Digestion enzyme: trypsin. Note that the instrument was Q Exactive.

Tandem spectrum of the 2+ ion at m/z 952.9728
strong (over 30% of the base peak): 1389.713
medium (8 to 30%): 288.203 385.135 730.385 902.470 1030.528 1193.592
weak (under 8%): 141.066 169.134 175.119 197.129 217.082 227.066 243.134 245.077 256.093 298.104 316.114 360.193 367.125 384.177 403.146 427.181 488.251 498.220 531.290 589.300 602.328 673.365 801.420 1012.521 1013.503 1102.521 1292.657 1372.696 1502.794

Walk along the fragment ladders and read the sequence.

The precursor, m/z 952.9728 with charge state 2+, has neutral mass 1903.931 Da.

y ladder (C-terminus first), start = water + proton (19.018):
y1 175.119: +156.101 = R
y2 288.203: +113.084 = L/I
y(n) 531.290: +243.087 = possibly D + Q, or E + N, or G + W (order not shown)
y(n) 602.328: +71.038 = A
y(n) 673.365: +71.037 = A
y(n) 730.385: +57.020 = G
y(n) 801.420: +71.035 = A
y(n) 902.470: +101.050 = T
y(n) 1030.528: +128.058 = Q
y(n) 1193.592: +163.064 = Y
y(n) 1292.657: +99.065 = V
y(n) 1389.713: +97.056 = P
y(n) 1502.794: +113.081 = L/I
Last y ion to MH+: 402.14 = a gap of unknown composition

b series, N-terminal residue first, counted from a proton (1.007):
b2 245.077: +244.070 = possibly D + E, or M(+15.99) + P (order not shown)
b3 316.114: +71.037 = A
b4 403.146: +87.032 = S

What the steps support is <gap 244.070>ASLPVYQTAGAA<gap 243.087>LR; they leave the rest open. L = Leu or Ile.

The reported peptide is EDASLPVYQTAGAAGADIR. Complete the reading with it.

ED accounts for the 244.070 gap (calc. 244.070).
GAD accounts for the 243.087 gap (calc. 243.086).
Whole peptide: calculated 1903.928 Da, measured 1903.931.

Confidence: 99%
Assignments:
169.134 → PV-CO internal
175.119 → y1+
197.129 → PV internal
217.082 → a2+
227.066 → b2-H2O+
245.077 → b2+
288.203 → y2+
298.104 → b3-H2O+
316.114 → b3+
360.193 → PVY internal
385.135 → b4-H2O+
403.146 → b4+
488.251 → PVYQ internal
498.220 → b5-H2O+
531.290 → y5+
589.300 → PVYQT internal
602.328 → y6+
673.365 → y7+
730.385 → y8+
801.420 → y9+
902.470 → y10+
1012.521 → y11-H2O+
1013.503 → y11-NH3+
1030.528 → y11+
1193.592 → y12+
1292.657 → y13+
1372.696 → y14-NH3+
1389.713 → y14+
1502.794 → y15+